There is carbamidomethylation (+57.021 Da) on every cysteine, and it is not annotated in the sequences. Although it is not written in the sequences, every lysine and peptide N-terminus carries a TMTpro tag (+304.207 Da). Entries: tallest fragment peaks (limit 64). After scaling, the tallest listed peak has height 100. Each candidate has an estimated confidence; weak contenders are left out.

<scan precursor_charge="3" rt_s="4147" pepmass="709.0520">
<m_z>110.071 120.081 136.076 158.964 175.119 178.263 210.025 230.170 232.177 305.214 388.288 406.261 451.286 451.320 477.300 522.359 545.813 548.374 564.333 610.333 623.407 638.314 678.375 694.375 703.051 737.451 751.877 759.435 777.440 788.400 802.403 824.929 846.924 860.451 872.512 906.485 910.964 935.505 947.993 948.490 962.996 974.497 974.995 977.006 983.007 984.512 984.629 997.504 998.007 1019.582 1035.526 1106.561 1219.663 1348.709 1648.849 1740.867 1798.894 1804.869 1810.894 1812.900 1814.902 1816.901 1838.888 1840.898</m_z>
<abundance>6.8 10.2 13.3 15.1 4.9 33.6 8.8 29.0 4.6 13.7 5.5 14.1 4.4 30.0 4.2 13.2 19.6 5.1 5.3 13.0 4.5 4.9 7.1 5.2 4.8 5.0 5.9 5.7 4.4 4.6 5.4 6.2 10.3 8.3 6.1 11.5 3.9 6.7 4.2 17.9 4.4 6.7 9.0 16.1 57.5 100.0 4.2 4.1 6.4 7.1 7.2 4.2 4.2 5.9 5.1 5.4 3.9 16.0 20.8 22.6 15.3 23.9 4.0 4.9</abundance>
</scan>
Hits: none found
Observed mass: 2124.134 Da

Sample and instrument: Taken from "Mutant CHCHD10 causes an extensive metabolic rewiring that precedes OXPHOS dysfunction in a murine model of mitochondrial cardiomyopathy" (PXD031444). In terms of species, the sample is from Mus musculus. Experimental condition: material: heart. The proteins were cleaved with trypsin. Measured on Orbitrap Fusion Lumos (HCD).